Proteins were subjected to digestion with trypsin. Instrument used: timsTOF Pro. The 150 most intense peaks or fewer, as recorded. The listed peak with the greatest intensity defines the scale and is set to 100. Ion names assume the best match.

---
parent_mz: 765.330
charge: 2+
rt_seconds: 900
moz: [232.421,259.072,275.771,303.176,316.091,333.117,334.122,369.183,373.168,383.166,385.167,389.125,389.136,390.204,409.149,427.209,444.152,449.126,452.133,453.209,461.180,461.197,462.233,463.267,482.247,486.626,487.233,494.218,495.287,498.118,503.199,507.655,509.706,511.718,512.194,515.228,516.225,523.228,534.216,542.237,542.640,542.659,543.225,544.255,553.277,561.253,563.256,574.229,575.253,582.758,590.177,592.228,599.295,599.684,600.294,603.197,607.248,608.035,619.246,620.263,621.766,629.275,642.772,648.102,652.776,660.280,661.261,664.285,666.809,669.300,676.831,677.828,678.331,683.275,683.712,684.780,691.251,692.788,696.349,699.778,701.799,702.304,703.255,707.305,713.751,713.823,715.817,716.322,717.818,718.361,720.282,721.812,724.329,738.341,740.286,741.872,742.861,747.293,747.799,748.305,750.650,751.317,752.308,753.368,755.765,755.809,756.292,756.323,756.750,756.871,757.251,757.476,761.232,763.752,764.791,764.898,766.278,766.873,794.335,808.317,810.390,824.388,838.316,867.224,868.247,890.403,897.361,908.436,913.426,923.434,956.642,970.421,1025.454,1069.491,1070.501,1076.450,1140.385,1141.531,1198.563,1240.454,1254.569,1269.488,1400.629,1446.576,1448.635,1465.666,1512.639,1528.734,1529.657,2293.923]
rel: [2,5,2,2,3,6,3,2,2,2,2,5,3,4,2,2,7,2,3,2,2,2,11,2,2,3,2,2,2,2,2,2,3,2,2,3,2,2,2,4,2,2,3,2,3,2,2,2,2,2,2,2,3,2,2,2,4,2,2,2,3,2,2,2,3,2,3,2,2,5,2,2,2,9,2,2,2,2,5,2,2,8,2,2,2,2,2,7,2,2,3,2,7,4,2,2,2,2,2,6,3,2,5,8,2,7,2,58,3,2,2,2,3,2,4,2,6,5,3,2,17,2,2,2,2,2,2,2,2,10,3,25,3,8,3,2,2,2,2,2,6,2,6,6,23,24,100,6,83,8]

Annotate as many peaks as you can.
259.072 is b2-NH3, 444.152 is b4-NH3, 461.180 is b4, 462.233 is y3, 542.237 is b5-H2O, 543.225 is b5-NH3, 599.295 is y4, 619.246 is b11-NH3²⁺, 683.275 is b12-H2O²⁺, 692.788 is y12-NH3²⁺, 696.349 is y5, 703.255 is b6-NH3, 720.282 is b6, 753.368 is y6, 756.323 is p-H2O²⁺, 810.390 is y7, 970.421 is y8, 1069.491 is y9, 1070.501 is y9 isotope, 1254.569 is y11, 1529.657 is p

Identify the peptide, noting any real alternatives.
QM(ox)GQVC(cam)GGPHWEK
How sure: 99%

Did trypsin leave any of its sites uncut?
None present.

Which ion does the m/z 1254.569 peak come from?
m/z: 1254.569 | Ion: y11 | Description: the last 11 residues (GQVCGGPHWEK), charge 1+

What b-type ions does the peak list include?
b4 and b6.